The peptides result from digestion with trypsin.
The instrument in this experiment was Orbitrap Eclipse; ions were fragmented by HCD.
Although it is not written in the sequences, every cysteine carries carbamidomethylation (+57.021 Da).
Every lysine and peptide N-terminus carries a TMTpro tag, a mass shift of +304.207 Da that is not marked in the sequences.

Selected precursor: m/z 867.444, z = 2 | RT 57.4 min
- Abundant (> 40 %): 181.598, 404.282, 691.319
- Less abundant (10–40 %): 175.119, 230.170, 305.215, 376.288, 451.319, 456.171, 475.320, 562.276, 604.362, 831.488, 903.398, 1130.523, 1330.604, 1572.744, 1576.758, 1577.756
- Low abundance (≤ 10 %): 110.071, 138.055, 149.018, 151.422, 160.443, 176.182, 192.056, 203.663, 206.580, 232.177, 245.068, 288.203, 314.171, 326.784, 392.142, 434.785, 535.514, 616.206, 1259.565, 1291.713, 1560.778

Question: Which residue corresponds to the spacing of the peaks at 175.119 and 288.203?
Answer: Delta = 113.084; match: leucine or isoleucine (L/I) (residue mass 113.084).

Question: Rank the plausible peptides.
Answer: VAELNPDENCIR - 99%

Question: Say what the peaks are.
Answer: 175.12 -> y1, 288.20 -> y2, 305.22 -> intact tag, 314.17 -> AEL internal, 376.29 -> a1, 404.28 -> b1, 456.17 -> NPDE internal, 475.32 -> b2, 562.28 -> y4, 604.36 -> b3, 616.21 -> PDENC internal, 691.32 -> y5, 831.49 -> b5, 903.40 -> y7, 1130.52 -> y9, 1259.57 -> y10, 1330.60 -> y11

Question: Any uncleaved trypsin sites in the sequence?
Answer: Count: 0.